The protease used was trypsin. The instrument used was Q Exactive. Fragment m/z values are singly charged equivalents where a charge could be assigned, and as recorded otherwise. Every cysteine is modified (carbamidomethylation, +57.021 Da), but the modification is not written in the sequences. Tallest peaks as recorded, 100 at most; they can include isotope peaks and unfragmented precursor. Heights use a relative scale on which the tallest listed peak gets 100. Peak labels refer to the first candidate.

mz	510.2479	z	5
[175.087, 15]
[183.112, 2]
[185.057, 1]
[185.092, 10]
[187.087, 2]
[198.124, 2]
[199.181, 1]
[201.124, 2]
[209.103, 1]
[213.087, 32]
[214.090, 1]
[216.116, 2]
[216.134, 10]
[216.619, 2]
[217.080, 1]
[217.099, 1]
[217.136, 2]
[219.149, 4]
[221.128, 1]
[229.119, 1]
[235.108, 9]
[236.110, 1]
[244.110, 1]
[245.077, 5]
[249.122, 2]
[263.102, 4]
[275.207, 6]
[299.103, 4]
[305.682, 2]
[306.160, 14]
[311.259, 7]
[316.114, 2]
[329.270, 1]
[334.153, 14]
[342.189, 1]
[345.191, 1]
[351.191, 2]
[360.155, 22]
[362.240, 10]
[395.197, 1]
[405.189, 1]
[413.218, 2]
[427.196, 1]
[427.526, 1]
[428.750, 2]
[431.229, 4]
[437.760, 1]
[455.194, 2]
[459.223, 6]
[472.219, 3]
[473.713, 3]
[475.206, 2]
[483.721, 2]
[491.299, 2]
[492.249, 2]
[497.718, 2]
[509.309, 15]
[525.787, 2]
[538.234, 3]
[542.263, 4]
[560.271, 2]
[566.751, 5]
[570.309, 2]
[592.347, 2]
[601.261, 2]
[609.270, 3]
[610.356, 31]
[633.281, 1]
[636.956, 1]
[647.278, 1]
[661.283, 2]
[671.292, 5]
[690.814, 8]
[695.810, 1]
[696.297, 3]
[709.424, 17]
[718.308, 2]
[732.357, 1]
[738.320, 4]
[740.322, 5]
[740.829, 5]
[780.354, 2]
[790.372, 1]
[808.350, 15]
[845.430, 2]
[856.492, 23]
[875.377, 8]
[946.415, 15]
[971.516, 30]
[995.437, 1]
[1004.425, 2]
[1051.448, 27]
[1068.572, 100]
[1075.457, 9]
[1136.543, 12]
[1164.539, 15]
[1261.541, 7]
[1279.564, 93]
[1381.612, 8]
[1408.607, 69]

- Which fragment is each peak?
  y2 +KK 275.207
y3 +S 362.240
y5 +TF 610.356
y5++ 305.682
y6 +V 709.424
y7 +F 856.492
y7++ 428.750
y8 +D 971.516
y9 +P 1068.572
y10++ +A 570.309
b2 +FW 334.153
b3 +A 405.189
b5 +HE 671.292
b6 +H 808.350
b7++ +W 497.718
b8 +G 1051.448
b9 +L 1164.539
b10 +D 1279.564
b10+++ 427.196
b11 +E 1408.607
b12++ +A 740.322
y4-H2O 491.299
y5-H2O 592.347
y9-H2O++ 525.787
a2 306.160
a6 780.354
a9 1136.543
internal VT-H2O 183.112
internal PD-CO 185.092
internal SK-H2O 198.124
internal VT 201.124
internal AH 209.103
internal PD 213.087
internal SK 216.134
internal DE-CO 217.080
internal FS-H2O 217.099
internal TF-CO 221.128
internal LD 229.119
internal FS 235.108
internal WG 244.110
internal DE 245.077
internal TF 249.122
internal DF 263.102
internal DEA 316.114
internal PDF 360.155
internal PDFV 459.223
internal WGLD 472.219
internal AHEH 475.206
internal PDFVT 560.271
internal PD isotope 214.090
internal FS isotope 236.110
b10+++ isotope 427.526
b12++ isotope 740.829

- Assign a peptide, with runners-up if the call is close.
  {"FWAHEHWGLDEAPDFVTFSKK": "very strong"}

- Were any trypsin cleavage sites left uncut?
  It contains 1, located after K20.

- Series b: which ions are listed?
  b2, b3, b5, b6, b7, b8, b9, b10, b11 and b12.